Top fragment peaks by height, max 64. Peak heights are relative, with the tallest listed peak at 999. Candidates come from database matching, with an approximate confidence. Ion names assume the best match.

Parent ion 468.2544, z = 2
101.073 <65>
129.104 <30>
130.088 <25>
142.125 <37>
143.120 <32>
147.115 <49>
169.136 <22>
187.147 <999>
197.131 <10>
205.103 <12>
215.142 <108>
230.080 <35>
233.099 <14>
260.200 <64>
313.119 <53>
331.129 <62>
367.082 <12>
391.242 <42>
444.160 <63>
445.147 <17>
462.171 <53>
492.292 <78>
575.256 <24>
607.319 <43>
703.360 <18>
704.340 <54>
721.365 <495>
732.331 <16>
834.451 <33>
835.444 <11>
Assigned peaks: y1-H2O (129.10), y1-NH3 (130.09), y1 (147.12), a2 (187.15), b2-H2O (197.13), TM-CO internal (205.10), b2 (215.14), ND internal (230.08), TM internal (233.10), y2 (260.20), NDT-H2O internal (313.12), NDT internal (331.13), y3 (391.24), NDTM internal (462.17), y4 (492.29), y5 (607.32), y6-H2O (703.36), y6-NH3 (704.34), y6 (721.37), y7 (834.45)
Shortlist:
* TINDTMLK [almost certain]
Modified residues: none
Theoretical neutral mass: 934.4794 Da
Precursor mass error: +15.9 ppm
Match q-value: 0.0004
Observed mass: 934.494 Da
Stretches of unproven order: none

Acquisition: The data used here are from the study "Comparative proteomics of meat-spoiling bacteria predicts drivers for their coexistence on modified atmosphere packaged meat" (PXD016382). Sample conditions: material: bacterial cells; medium: meat simulation medium; time: exponential growth phase. The protein sample was treated with trypsin for digestion. Mass spectrometer Q Exactive HF-X, fragmentation HCD.